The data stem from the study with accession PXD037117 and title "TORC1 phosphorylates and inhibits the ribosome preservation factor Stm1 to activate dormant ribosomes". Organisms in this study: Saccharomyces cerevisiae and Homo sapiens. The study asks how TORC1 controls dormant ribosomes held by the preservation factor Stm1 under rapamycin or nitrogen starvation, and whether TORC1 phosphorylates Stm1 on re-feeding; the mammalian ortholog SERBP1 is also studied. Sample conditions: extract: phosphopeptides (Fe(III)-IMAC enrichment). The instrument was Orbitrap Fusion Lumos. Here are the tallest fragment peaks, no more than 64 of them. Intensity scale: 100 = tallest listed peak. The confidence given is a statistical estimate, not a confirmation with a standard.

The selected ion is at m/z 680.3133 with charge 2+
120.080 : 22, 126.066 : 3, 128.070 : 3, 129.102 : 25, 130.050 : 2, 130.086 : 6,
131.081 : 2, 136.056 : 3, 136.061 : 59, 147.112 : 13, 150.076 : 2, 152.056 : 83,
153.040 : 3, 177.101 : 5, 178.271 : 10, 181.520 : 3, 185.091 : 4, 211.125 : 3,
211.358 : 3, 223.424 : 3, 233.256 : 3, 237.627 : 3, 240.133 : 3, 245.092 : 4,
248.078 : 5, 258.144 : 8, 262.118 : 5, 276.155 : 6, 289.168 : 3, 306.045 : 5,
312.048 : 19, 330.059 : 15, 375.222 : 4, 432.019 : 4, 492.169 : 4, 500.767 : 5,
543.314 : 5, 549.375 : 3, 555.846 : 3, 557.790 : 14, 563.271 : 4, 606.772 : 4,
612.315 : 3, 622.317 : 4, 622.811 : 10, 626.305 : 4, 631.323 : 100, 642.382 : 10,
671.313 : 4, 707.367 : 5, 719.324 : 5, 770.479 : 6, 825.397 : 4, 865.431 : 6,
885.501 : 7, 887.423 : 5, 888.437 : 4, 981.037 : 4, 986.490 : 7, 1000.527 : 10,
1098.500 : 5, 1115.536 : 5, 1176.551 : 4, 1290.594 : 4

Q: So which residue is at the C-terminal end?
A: It is lysine (K).

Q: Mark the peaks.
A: {"y1 +K": 147.112, "y2 +E": 276.155, "y3 +V": 375.222, "y9": 1098.500, "y10++ +N": 606.772, "b2 +FN": 262.118, "b4 +DD": 492.169, "b6 +KV": 719.324, "y1-H2O": 129.102, "y1-NH3": 130.086, "y2-H2O": 258.144, "y5-H3PO4": 543.314, "y6-H3PO4": 642.382, "y7-H3PO4": 770.479, "y8-H3PO4": 885.501, "y9-H3PO4": 1000.527, "y9-H3PO4++": 500.767, "y10-H3PO4++": 557.790, "b2-NH3": 245.092, "b8-H3PO4": 887.423, "b9-H3PO4": 986.490, "b10-H3PO4": 1115.536, "precursor-H3PO4++": 631.323, "precursor-H2O++": 671.313, "F immonium": 120.080, "b8-H3PO4 iso1": 888.437}

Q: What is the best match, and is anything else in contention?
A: FNDDKVS[Phospho]VVEK 99%